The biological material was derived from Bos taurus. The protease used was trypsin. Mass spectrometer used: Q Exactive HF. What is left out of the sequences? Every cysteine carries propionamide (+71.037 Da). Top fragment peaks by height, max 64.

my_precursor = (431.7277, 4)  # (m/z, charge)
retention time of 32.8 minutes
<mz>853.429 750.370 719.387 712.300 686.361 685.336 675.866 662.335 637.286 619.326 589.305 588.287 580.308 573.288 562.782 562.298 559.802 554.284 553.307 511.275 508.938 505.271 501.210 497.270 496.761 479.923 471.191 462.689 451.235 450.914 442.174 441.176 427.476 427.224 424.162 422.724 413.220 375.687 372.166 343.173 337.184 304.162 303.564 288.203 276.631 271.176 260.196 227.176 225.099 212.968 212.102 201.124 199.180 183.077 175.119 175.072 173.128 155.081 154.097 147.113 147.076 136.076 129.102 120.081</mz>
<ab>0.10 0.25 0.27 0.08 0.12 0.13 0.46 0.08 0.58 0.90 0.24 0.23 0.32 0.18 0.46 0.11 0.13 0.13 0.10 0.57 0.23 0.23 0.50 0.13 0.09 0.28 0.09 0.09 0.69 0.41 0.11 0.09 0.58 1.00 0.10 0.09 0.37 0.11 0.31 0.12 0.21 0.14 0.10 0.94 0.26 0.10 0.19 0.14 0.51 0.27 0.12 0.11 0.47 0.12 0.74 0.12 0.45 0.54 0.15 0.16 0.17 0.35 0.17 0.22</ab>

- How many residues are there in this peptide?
  A total of 15 residues.

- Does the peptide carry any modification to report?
  No, there is none to report.

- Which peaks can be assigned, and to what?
  120.08 immonium F | 147.08 int. SS-CO | 173.13 int. SL-CO | 175.07 int. SS | 175.12 y1 | 183.08 b2-NH3 | 199.18 int. LI-CO | 201.12 int. SL | 227.18 int. LI | 304.16 y2 | 337.18 y8+++ | 343.17 y5++ | 413.22 y10+++ | 427.22 y7++ | 427.48 prec-NH3++++ | 450.91 y11+++ | 451.24 y3 | 479.92 y12+++ | 496.76 y8-NH3++ | 505.27 y8++ | 508.94 y13+++ | 511.28 b10-H2O++ | 559.80 b11-H2O++ | 562.78 y9++ | 588.29 y4 | 619.33 y10++ | 675.87 y11++ | 685.34 y5 | 719.39 y12++ | 853.43 y7

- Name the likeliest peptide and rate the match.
  QASSLIDRPAPHFER
Estimated probability: 99%

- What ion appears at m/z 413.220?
  For m/z 413.220, the assignment is y10+++: the last 10 residues (IDRPAPHFER), charge 3+.